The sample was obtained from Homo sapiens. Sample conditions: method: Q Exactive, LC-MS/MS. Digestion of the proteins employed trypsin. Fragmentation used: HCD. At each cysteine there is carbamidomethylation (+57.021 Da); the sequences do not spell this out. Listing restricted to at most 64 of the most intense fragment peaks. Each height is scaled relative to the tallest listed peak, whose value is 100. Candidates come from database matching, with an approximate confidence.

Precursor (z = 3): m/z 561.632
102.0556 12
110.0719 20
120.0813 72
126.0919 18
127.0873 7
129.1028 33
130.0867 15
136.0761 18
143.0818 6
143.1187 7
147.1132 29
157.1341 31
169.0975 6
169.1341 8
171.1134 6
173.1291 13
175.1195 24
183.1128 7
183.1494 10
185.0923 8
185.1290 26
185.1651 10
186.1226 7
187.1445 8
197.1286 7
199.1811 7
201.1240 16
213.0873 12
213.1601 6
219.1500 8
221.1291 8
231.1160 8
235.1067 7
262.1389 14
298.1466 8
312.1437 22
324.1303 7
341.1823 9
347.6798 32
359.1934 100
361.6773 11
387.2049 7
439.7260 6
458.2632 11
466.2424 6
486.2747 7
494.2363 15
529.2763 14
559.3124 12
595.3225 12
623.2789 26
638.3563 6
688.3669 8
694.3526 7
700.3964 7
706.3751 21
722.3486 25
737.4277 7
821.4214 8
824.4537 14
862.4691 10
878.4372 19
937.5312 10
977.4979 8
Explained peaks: y1 (147.1132), y2 (262.1389), y3 (359.1934), y4 (458.2632), y5 (559.3124), y6 (706.3751), y8 (862.4691), y11(2+) (595.3225), b1 (171.1134), b4 (494.2363), b5 (623.2789), b5(2+) (312.1437), b6 (722.3486), b6(2+) (361.6773), b7 (821.4214), b8 (878.4372), b8(2+) (439.7260), b9 (977.4979), y1-H2O (129.1028), y1-NH3 (130.0867), y3-H2O (341.1823), y6-H2O (688.3669), a1 (143.1187), a4 (466.2424), a6 (694.3526), int. VP-CO (169.1341), int. TV-CO (173.1291), int. TV-H2O (183.1128), int. PD-CO (185.0923), int. VP (197.1286), int. TV (201.1240), int. PD (213.0873), int. EGH (324.1303), immonium E (102.0556), immonium H (110.0719), immonium F (120.0813)
Top candidate: [Acetyl]-KEGHEVVGVFTVPDK
Estimated confidence: near certain
Matched intensity: 66%; Bond coverage: 12 of 14; Organism: Homo sapiens